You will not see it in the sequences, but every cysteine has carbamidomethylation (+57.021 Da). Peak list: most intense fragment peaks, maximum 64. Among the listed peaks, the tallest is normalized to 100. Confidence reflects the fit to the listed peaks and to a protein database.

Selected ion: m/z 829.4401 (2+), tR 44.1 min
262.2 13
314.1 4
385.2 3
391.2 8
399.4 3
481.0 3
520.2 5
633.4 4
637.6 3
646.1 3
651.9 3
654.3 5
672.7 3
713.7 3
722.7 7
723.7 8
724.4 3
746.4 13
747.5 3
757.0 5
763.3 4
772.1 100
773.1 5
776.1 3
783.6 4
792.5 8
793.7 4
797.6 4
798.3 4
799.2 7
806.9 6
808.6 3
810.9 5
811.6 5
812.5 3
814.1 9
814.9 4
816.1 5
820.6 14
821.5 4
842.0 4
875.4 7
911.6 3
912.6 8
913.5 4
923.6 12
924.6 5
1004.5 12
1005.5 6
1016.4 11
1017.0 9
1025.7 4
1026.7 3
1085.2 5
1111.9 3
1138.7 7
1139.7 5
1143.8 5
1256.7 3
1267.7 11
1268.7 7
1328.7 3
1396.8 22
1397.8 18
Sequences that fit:
  DVVALREELIEESR, firm, 99%
Molecular formula: C70H120N20O26 | Precursor mass error: -1.6 ppm | Matched intensity: 61% | Source protein: Uncharacterized protein (Tb05.1P6.750, Q57ZP8) | Residues: 603-616 | Taxon: Trypanosoma brucei | Observed mass: 1656.866 Da
Matched peaks:
262.2 13 y2
314.1 4 b3
385.2 3 b4
391.2 8 y3
399.4 3 unassigned
481.0 3 unassigned
520.2 5 y4
633.4 4 y5
637.6 3 unassigned
646.1 3 unassigned
651.9 3 unassigned
654.3 5 b6
672.7 3 unassigned
713.7 3 unassigned
722.7 7 unassigned
723.7 8 unassigned
724.4 3 unassigned
746.4 13 y6
747.5 3 y6 M+1
757.0 5 unassigned
763.3 4 unassigned
772.1 100 y13^2+
773.1 5 unassigned
776.1 3 unassigned
783.6 4 b7
792.5 8 unassigned
793.7 4 unassigned
797.6 4 unassigned
798.3 4 unassigned
799.2 7 unassigned
806.9 6 unassigned
808.6 3 unassigned
810.9 5 unassigned
811.6 5 unassigned
812.5 3 unassigned
814.1 9 unassigned
814.9 4 unassigned
816.1 5 unassigned
820.6 14 precursor-H2O^2+
821.5 4 unassigned
842.0 4 unassigned
875.4 7 y7
911.6 3 unassigned
912.6 8 b8
913.5 4 b8 M+1
923.6 12 unassigned
924.6 5 unassigned
1004.5 12 y8
1005.5 6 y8 M+1
1016.4 11 unassigned
1017.0 9 unassigned
1025.7 4 b9
1026.7 3 b9 M+1
1085.2 5 unassigned
1111.9 3 unassigned
1138.7 7 b10
1139.7 5 b10 M+1
1143.8 5 unassigned
1256.7 3 y10-NH3
1267.7 11 b11
1268.7 7 b11 M+1
1328.7 3 unassigned
1396.8 22 b12
1397.8 18 b12 M+1

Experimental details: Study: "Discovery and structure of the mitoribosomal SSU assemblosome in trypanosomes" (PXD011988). Species sampled: Trypanosoma brucei brucei TREU927. Recorded for this sample: strain: TREU927; material: affinity-purified mitoribosomal small subunit assembly intermediate. Digestion: trypsin. The instrument was LTQ Orbitrap Elite. Fragments were measured at unit resolution, so match them within 0.5 m/z.